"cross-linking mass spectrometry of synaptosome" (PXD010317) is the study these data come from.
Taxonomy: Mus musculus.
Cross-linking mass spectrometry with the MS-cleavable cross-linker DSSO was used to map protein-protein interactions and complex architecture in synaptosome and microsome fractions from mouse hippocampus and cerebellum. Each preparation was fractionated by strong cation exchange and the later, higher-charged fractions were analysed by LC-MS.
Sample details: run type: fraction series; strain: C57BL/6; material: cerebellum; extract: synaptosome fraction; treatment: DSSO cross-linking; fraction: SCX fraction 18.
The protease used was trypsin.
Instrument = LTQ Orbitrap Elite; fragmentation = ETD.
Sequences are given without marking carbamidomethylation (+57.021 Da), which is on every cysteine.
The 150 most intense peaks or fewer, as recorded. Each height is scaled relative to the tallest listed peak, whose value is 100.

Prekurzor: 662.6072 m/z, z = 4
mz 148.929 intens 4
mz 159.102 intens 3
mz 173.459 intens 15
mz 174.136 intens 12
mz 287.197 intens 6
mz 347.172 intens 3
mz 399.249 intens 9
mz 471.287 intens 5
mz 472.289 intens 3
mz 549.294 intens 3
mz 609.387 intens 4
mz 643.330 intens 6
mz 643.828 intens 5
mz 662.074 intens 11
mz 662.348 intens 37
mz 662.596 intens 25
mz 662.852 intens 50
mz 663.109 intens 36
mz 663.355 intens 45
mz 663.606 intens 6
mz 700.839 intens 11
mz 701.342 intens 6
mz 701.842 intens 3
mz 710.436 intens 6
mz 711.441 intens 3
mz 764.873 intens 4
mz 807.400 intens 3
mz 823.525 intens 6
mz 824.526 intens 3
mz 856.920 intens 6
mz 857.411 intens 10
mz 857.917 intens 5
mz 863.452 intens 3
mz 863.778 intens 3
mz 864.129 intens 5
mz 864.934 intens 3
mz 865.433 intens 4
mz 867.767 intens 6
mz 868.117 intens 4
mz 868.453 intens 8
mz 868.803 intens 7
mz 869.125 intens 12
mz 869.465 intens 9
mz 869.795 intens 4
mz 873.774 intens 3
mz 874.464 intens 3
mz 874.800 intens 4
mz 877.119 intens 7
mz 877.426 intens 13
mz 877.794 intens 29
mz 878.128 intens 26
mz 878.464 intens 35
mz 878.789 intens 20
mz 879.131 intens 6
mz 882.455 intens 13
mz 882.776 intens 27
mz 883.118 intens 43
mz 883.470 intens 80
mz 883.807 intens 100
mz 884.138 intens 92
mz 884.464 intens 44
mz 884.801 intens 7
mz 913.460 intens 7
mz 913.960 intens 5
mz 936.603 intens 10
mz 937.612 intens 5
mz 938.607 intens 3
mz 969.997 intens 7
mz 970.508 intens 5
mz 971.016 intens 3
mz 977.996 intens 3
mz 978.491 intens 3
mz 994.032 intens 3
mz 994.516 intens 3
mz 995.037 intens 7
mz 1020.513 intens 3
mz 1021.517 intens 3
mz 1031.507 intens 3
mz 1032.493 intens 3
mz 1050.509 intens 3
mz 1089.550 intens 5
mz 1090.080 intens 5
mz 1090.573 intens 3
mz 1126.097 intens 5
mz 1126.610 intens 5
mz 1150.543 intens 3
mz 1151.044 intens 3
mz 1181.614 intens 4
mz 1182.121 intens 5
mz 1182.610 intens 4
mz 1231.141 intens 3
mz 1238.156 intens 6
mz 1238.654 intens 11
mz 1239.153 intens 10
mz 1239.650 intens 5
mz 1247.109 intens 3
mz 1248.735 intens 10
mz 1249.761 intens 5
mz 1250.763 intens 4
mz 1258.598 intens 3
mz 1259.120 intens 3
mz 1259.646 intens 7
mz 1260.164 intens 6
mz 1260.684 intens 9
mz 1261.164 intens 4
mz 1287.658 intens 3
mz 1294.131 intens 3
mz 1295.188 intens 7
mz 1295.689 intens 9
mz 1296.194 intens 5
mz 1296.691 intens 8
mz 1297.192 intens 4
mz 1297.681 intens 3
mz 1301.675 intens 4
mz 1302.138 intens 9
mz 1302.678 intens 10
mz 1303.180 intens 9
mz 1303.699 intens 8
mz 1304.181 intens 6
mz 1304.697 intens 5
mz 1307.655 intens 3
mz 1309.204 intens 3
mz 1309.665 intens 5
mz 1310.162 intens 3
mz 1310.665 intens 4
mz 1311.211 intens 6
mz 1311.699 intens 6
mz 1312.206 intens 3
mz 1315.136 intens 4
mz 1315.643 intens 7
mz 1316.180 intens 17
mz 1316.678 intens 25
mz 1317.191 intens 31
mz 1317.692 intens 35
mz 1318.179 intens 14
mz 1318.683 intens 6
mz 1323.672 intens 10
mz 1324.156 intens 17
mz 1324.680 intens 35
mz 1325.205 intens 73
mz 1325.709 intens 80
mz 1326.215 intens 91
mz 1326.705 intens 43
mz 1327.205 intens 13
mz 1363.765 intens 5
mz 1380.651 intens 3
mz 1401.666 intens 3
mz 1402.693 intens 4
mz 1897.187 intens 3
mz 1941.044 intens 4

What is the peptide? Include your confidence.
1) RQPIPTLLSPQDMGSPGGSALGSPRK 99%

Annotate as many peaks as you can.
174.136 c1, 287.197 z2, 399.249 c3, 471.287 z4, 472.289 z4+H, 549.294 z12²⁺, 609.387 c5, 643.330 z14²⁺, 643.828 z14²⁺ iso1, 700.839 z15²⁺, 701.342 z15²⁺ iso1, 701.842 z15²⁺ iso2, 710.436 c6, 711.441 c6 iso1, 764.873 z16²⁺, 823.525 c7, 824.526 c7 iso1, 856.920 z18²⁺, 913.460 z19²⁺, 913.960 z19²⁺ iso1, 936.603 c8, 937.612 c8 iso1, 938.607 c8 iso2, 969.997 z20²⁺, 1020.513 z21²⁺, 1089.550 c22²⁺, 1181.614 c24²⁺, 1182.121 c24²⁺ iso1, 1238.156 z25²⁺, 1238.654 z25²⁺ iso1, 1239.153 z25²⁺ iso2, 1239.650 z25²⁺ iso3, 1248.735 c11, 1259.646 c25²⁺, 1301.675 y14, 1363.765 c12

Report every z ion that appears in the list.
z2, z4, z12, z14, z15, z16, z18, z19, z20, z21 and z25.

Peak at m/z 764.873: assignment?
At m/z 764.873: z16²⁺, corresponding to the last 16 residues (QDMGSPGGSALGSPRK), charge 2+.

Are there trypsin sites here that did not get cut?
Yes, 2; the enzyme did not cut after R1 and R25.

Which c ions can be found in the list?
c1, c3, c5, c6, c7, c8, c11, c12, c22, c24 and c25.